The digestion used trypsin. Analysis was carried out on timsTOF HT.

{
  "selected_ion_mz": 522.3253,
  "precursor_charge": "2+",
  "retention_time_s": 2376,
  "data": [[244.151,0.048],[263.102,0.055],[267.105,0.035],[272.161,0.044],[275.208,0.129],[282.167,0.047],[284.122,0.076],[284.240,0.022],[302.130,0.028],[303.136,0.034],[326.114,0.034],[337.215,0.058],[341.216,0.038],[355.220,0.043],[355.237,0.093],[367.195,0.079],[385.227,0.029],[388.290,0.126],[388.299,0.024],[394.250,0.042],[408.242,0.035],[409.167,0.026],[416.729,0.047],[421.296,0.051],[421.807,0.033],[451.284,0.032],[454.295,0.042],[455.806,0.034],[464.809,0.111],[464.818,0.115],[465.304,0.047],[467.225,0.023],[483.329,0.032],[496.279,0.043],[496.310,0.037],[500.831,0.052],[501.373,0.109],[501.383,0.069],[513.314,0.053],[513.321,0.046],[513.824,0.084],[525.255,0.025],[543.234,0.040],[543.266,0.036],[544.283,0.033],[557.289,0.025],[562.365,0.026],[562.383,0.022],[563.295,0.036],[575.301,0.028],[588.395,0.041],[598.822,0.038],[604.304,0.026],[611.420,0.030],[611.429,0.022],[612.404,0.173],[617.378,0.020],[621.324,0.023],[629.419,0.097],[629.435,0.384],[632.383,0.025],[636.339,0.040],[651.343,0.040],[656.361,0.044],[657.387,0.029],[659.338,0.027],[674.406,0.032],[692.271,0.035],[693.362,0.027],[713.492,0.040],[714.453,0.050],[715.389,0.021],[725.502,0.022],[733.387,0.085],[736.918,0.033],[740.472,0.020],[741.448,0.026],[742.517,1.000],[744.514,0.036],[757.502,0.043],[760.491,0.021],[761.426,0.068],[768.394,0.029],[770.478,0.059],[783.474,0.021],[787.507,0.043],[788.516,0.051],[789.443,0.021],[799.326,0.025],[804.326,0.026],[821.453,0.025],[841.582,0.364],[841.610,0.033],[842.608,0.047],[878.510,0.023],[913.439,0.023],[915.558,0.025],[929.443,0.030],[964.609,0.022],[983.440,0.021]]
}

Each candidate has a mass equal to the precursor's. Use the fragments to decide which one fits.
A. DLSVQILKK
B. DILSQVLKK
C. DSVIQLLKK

Best fit: C

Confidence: 99%
Peak identities: y2 +KK (275.208), y3 +L (388.290), y4 +L (501.373), y5 +Q (629.435), y6 +I (742.517), y7 +V (841.582), y7 2+ (421.296), y8 2+ +S (464.809), b3 +DSV (302.130), b6 +IQL (656.361), y5-NH3 (612.404), y6-NH3 (725.502), y8-H2O 2+ (455.806), b3-H2O (284.122), precursor-H2O 2+ (513.321), int. VIQ (341.216), int. QLLK (483.329)